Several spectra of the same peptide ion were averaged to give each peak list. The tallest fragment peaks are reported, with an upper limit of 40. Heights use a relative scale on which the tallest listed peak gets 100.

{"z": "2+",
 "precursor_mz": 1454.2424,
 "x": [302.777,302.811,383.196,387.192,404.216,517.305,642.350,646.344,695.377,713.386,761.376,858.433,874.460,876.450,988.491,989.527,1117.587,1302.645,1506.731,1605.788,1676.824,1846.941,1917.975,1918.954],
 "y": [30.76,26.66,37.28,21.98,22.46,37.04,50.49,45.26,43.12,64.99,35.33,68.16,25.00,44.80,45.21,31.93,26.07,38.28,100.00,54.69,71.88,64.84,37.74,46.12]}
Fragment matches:
b4-H2O: 383.196
y3-NH3: 387.192
y3: 404.216
y4: 517.305
b7: 642.350
y5: 646.344
b8-H2O: 695.377
b8: 713.386
y6: 761.376
b9-H2O: 858.433
y7: 874.460
b9: 876.450
b10: 989.527
b12: 1117.587
Peptide call: EVTALGAAYLAGLAVGFWQN(deam)LDELQEK - good
Elemental formula: C133H203N31O42
Share of listed intensity explained: 52%
Cleavages seen: 10 of 26

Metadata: Organism(s): Escherichia coli. The spectra were recorded with HCD fragmentation.